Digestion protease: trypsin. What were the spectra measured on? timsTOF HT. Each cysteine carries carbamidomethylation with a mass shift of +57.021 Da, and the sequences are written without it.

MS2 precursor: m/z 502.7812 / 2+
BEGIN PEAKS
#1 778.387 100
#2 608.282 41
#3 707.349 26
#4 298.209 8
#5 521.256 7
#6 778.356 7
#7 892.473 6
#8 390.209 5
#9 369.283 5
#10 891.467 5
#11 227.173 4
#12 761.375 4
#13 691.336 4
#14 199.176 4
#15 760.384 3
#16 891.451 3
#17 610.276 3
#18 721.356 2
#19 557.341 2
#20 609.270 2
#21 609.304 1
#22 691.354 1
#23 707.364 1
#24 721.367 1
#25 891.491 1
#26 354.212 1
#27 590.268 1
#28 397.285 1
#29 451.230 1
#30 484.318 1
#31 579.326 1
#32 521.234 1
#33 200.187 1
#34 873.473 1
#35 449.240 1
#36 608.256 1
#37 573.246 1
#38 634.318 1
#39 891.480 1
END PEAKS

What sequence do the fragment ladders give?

Given a precursor m/z of 502.7812 and a charge of 2+, the neutral mass equals 1003.548 Da.

y fragments, read from the C-terminus, starting with one water and one proton (19.018):
y? 390.209: +371.191 = a gap, not read here
y? 521.256: +131.047 = M
y? 608.282: +87.026 = S
y? 707.349: +99.067 = V
y? 778.387: +71.038 = A
y? 891.467: +113.080 = L/I
What is left from the last y ion to MH+: 113.09 = L/I

Reading the b ions from the N-terminus, with a proton (1.007) as the start:
b2 227.173: +226.166 = maybe L/I + L/I
b3 298.209: +71.036 = A
b4 397.285: +99.076 = V
b5 484.318: +87.033 = S

Sequence with mass gaps: LLAVSM[371.191]. I and L are not distinguished.

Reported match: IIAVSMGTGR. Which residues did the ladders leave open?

The gap of 371.191 is GTGR, calculated 371.192.
Its calculated mass is 1003.548 Da, and the precursor gives 1003.548.

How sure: very strong, 99%
Ions assigned:
390.21	y4
521.26	y5
608.28	y6
707.35	y7
778.39	y8
891.47	y9
227.17	b2
298.21	b3
397.29	b4
484.32	b5
590.27	y6-H2O
760.38	y8-H2O
761.38	y8-NH3
873.47	y9-H2O
369.28	a4